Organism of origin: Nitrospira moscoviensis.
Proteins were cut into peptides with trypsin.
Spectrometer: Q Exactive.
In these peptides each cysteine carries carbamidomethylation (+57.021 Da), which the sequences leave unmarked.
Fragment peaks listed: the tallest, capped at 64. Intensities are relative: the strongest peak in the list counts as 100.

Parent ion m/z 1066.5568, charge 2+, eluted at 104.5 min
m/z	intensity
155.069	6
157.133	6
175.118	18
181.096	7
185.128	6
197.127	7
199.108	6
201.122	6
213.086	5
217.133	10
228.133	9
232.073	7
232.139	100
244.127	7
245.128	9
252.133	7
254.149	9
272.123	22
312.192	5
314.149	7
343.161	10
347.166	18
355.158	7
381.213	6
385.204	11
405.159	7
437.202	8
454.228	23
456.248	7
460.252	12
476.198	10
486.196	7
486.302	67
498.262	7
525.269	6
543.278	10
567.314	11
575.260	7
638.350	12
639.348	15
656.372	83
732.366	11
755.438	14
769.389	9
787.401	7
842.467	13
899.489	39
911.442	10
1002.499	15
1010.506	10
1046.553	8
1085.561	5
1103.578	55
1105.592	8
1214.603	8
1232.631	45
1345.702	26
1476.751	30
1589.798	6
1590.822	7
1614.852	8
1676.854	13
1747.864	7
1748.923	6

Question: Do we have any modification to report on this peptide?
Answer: None.

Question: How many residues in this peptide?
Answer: Number of residues: 21.

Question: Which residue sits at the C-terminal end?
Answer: Arginine, i.e. R.

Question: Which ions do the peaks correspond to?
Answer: y2 at 232.139, b7 at 656.372, y11 at 1103.578, y12 at 1232.631, y9 at 899.489, b15 at 1476.751, y13 at 1345.702, b3 at 272.123, y3 at 347.166, y1 at 175.118, y6-NH3 at 639.348, y7 at 755.438, y16 at 1676.854, y8 at 842.467, b7-H2O at 638.350, y4 at 460.252, b4 at 385.204, b6 at 543.278, internal LM at 245.128, b8-H2O at 769.389, y12-H2O at 1214.603, y10 at 1046.553, b8 at 787.401, a3 at 244.127, y17 at 1747.864, internal VP at 197.127, b5 at 456.248, internal SL at 201.122, b6-H2O at 525.269, y15 at 1589.798, internal IA at 185.128, internal IA-CO at 157.133, y11-H2O at 1085.561

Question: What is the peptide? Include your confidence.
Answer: GDVIASLMIEGFGSVPVLDGR (99%)

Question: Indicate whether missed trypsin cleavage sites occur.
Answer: None present.

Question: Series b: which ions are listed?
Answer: b3, b4, b5, b6, b7, b8 and b15.

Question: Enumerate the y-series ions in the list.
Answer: y1, y2, y3, y4, y7, y8, y9, y10, y11, y12, y13, y15, y16 and y17.